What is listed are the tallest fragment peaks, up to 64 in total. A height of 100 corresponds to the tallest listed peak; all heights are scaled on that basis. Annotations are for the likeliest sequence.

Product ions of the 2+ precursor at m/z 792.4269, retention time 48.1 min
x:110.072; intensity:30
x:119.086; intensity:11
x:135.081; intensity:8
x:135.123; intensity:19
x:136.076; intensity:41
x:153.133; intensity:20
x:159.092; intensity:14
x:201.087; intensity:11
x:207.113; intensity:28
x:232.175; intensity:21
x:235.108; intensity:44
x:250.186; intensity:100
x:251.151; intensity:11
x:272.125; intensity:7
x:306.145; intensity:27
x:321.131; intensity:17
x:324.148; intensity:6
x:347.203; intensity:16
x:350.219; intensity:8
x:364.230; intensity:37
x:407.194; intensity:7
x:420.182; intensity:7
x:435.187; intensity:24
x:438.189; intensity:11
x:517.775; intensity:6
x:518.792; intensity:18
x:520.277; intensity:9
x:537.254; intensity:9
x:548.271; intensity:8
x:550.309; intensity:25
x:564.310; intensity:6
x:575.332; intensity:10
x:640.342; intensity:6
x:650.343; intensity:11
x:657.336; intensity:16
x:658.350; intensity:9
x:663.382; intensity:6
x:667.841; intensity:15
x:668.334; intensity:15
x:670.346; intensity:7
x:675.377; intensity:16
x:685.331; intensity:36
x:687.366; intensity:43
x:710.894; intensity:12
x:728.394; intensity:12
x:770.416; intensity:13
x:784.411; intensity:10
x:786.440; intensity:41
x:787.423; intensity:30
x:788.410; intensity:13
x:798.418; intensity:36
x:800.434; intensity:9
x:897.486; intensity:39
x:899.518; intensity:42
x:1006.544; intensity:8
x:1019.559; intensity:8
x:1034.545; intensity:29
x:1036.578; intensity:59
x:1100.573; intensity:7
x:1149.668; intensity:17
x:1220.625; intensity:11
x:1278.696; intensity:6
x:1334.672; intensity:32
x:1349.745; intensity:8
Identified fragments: 153.133 (y1) | 250.186 (y2) | 364.230 (y3) | 550.309 (y4) | 687.366 (y5) | 786.440 (y6) | 899.518 (y7) | 1036.578 (y8) | 518.792 (y8++) | 1149.668 (y9) | 575.332 (y9++) | 1278.696 (y10) | 1349.745 (y11) | 675.377 (y11++) | 710.894 (y12++) | 235.108 (b2) | 306.145 (b3) | 435.187 (b4) | 548.271 (b5) | 685.331 (b6) | 798.418 (b7) | 897.486 (b8) | 1034.545 (b9) | 517.775 (b9++) | 1220.625 (b10) | 1334.672 (b11) | 667.841 (b11++) | 135.123 (y1-H2O) | 232.175 (y2-H2O) | 347.203 (y3-NH3) | 670.346 (y5-NH3) | 1019.559 (y8-NH3) | 207.113 (a2) | 407.194 (a4) | 520.277 (a5) | 657.336 (a6) | 770.416 (a7) | 1006.544 (a9) | 201.087 (int AE) | 251.151 (int LH) | 272.125 (int AAE) | 324.148 (int HW) | 350.219 (int HLV) | 438.189 (int HWN) | 537.254 (int VHWN) | 110.072 (imm H) | 136.076 (imm Y) | 159.092 (imm W)
Match: YAAELHLVHWNPK(+6)
Confidence: confident
Other candidates: none close
PTMs: a heavy SILAC label on K13
Elemental formula: C69[13C]6H108N20O18
Theoretical neutral mass: 1582.8352 Da
Error: +2.6 ppm
Backbone bonds with an ion: 12 of 12
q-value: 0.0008
Neutral mass: 1582.839 Da

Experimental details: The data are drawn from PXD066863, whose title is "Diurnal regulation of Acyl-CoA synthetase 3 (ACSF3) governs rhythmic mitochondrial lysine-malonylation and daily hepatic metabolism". Sample: Mus musculus. Sample details: material: liver; genotype: Acsf3 knockdown (sh-Acsf3); time: 21 hour; extract: anti-malonyl-lysine antibody enrichment; spike-in: heavy SILAC liver reference mix. The enzyme used for digestion was trypsin. Acquisition: HCD on Orbitrap Exploris 480.